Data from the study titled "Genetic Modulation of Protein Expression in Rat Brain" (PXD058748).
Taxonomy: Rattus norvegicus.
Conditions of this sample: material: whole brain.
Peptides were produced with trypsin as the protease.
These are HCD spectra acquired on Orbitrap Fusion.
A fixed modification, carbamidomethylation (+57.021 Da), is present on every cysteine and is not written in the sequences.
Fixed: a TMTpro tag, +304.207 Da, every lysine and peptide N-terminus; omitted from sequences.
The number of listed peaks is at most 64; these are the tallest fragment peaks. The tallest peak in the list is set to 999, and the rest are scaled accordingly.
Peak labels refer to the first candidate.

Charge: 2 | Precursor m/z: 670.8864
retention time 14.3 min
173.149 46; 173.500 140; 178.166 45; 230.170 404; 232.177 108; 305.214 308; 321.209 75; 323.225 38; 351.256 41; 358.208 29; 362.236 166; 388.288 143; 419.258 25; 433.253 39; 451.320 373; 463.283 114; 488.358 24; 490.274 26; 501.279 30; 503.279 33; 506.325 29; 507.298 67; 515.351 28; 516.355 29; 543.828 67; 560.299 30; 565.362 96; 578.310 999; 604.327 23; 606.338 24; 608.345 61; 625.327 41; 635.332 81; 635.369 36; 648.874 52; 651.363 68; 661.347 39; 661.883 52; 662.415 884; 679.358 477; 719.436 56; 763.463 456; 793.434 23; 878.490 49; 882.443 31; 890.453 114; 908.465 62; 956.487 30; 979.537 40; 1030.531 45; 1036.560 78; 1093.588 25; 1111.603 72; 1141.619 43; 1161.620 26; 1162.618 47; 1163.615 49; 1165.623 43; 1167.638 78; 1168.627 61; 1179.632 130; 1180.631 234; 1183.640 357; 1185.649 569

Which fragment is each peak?
451.320 = y1 +K, 565.362 = y2 +N, 662.415 = y3 +P, 763.463 = y4 +T, 878.490 = y5 +D, 979.537 = y6 +T, 490.274 = y6++, 362.236 = b1 +G, 463.283 = b2 +T, 578.310 = b3 +D, 679.358 = b4 +T, 890.453 = b6 +PN, 560.299 = b3-H2O, 661.347 = b4-H2O, 651.363 = a4, 661.883 = precursor-H2O++, 305.214 = intact tag

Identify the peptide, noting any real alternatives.
GTDTPNK 99%

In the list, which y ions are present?
y1, y2, y3, y4, y5 and y6.

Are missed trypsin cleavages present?
Zero.

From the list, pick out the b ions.
b1, b2, b3, b4 and b6.

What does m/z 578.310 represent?
The peak at m/z 578.310 is b3: the first 3 residues (GTD), charge 1+.